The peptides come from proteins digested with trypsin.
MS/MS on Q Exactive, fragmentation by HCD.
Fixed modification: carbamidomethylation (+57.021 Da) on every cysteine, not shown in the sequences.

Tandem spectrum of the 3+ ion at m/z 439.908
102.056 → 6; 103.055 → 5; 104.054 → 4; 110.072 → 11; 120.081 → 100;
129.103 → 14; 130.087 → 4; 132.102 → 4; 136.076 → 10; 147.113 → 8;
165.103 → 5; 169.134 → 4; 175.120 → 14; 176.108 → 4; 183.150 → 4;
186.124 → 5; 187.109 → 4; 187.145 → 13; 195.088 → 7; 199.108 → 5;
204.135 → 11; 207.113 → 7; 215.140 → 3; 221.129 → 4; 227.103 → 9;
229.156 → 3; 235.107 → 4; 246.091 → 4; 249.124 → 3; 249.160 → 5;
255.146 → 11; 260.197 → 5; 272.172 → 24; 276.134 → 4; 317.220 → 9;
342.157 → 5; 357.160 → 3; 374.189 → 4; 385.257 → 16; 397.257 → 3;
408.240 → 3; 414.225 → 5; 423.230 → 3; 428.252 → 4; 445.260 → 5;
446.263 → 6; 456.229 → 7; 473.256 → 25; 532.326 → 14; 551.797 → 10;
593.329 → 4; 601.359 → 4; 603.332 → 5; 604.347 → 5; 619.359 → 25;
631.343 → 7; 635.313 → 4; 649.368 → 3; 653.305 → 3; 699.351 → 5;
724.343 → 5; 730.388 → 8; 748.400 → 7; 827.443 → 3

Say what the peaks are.
175.120 y1 | 272.172 y2 | 385.257 y3 | 532.326 y4 | 619.359 y5 | 748.400 y6 | 423.230 y7^2 | 374.189 b3 | 473.256 b4 | 699.351 b6 | 255.146 y2-17 | 730.388 y6-18 | 827.443 y7-18 | 414.225 y7-18^2 | 357.160 b3-17 | 456.229 b4-17 | 445.260 a4 | 199.108 int PE-28 | 207.113 int SF-28 | 227.103 int PE | 235.107 int SF | 246.091 int MN | 102.056 immonium E | 104.054 immonium M | 120.081 immonium F

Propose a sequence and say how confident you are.
KMNVPESFLPR
How sure: 0.99